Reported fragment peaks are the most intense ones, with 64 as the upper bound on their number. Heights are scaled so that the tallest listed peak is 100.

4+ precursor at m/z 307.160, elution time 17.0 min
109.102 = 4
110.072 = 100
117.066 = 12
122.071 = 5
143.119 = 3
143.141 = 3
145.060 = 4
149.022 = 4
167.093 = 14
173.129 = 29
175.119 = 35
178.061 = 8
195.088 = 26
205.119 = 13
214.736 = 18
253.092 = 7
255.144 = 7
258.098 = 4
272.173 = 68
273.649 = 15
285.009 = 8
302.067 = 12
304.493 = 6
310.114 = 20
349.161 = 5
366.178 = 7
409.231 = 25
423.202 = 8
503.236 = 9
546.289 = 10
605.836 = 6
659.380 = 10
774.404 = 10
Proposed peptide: GSLGHDIHHPR
Probability correct: 99%
Also possible: none close
Mods: none
Formula: C52H80N20O15
Calculated mass: 1224.6112 Da
Intensity explained: 79%
Bond coverage: 8 of 10
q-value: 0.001
Neutral mass: 1224.611 Da
Residues whose order the peaks leave open: G1-S2, L3-G4
Fragment assignments:
mz,ion
110.072,H immonium
117.066,a2
145.060,b2
167.093,internal GH-CO
175.119,y1
195.088,internal GH
205.119,y3++
253.092,internal HD
255.144,y2-NH3
272.173,y2
273.649,y4++
304.493,y7+++
310.114,internal GHD
366.178,internal HDI
409.231,y3
423.202,internal LGHD
503.236,internal HDIH
546.289,y4
659.380,y5
774.404,y6

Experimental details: The digesting enzyme was trypsin. The instrument was Q Exactive HF.